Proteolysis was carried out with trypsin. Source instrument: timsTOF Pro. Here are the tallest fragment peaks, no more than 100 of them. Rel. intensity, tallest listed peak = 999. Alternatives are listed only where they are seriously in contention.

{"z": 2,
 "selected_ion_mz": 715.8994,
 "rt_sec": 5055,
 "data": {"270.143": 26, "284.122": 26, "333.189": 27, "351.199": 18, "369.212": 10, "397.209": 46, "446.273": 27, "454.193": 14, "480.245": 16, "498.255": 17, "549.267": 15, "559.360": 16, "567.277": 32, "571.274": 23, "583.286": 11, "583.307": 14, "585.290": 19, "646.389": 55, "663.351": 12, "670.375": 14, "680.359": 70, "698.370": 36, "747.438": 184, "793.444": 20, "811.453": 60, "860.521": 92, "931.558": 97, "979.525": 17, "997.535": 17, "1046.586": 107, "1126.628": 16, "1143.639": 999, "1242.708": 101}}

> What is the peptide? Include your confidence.
STVPDAITSILWK (prob. 99%)

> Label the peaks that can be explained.
* 333.19 = y2
* 446.27 = y3
* 559.36 = y4
* 646.39 = y5
* 747.44 = y6
* 860.52 = y7
* 931.56 = y8
* 1046.59 = y9
* 1143.64 = y10
* 1242.71 = y11
* 571.27 = b6
* 270.14 = b3-H2O
* 284.12 = int PDA
* 397.21 = int PDAI
* 498.26 = int PDAIT
* 585.29 = int PDAITS